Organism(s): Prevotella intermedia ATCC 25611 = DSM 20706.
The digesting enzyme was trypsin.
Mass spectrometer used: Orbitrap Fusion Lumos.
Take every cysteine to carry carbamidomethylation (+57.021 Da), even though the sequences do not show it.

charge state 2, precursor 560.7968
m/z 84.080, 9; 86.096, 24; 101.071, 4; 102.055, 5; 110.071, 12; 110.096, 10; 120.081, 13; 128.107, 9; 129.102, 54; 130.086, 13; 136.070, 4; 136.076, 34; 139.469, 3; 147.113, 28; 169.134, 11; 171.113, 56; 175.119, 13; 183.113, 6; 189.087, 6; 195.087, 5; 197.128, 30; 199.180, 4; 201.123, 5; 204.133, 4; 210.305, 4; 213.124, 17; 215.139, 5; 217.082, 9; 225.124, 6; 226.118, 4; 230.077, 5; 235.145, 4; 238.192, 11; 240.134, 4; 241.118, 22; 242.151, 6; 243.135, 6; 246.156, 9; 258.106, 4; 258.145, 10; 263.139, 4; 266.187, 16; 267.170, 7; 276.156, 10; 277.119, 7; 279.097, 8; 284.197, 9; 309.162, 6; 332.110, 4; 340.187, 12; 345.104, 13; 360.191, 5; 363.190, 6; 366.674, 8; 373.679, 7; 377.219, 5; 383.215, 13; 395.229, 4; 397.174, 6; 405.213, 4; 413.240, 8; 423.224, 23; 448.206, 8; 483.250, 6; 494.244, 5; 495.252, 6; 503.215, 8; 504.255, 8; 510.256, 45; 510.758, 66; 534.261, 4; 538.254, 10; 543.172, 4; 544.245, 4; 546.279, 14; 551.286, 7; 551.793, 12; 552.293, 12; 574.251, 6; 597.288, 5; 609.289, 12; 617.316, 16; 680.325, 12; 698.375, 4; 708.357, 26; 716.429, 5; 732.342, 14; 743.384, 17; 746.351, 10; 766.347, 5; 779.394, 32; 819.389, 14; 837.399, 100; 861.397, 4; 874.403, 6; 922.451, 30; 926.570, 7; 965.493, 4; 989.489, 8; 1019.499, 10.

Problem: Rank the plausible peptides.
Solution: (ac)-LKEVADFEK
Estimated confidence: 85%

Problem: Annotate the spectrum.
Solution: 84.080 [imm(K-NH3)], 86.096 [imm(L/I)], 102.055 [imm(E)], 120.081 [imm(F)], 128.107 [a1], 129.102 [y1-H2O], 130.086 [y1-NH3], 147.113 [y1], 258.145 [y2-H2O], 266.187 [b2-H2O], 267.170 [b2-NH3], 276.156 [y2], 284.197 [b2], 395.229 [b3-H2O], 405.213 [y3-H2O], 413.240 [b3], 423.224 [y3], 483.250 [y8++], 538.254 [y4], 551.793 [parent-H2O++], 552.293 [parent-H2O++ isotope], 609.289 [y5], 698.375 [b6], 708.357 [y6], 819.389 [y7-H2O], 837.399 [y7], 965.493 [y8]

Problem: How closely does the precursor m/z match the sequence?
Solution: Expected m/z 560.7979; deviation -1.9 ppm.

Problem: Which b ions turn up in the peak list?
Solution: b2, b3 and b6.